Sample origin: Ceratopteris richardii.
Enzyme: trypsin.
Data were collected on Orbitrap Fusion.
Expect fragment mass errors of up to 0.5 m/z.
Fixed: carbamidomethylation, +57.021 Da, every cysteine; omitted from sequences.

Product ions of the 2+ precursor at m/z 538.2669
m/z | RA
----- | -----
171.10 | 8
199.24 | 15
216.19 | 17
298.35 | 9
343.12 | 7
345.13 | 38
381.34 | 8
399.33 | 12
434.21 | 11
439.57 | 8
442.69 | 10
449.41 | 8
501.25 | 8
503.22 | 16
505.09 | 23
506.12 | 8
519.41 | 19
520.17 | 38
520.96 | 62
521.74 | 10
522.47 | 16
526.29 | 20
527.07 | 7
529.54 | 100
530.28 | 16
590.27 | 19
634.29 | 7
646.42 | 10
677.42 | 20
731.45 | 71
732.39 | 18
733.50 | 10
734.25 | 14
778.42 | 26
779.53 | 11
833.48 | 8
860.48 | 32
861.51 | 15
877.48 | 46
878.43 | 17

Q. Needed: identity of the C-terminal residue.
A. Residue: lysine (K).

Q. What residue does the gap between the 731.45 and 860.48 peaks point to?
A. The distance between the peaks is 129.03, which fits the residue mass of glutamate (E), 129.04.

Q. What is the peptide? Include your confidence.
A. TNEPSLADTK, 0.99

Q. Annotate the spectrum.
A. 529.54 p-H2O++, 731.45 y7+, 345.13 b3+, 860.48 y8+, 732.39 y7+ iso1, 216.19 b2+, 199.24 b2-NH3+, 861.51 y8+ iso1, 434.21 y4+, 634.29 y6+

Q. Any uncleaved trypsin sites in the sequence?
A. Missed sites: 0.

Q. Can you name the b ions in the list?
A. b2 and b3.

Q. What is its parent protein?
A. Uncharacterized protein (KP509_34G055000, A0A8T2QK62), residues 2026 to 2035.

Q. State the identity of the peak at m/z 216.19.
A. Assignment for m/z 216.19: b2+, i.e. the first 2 residues (TN), charge 1+.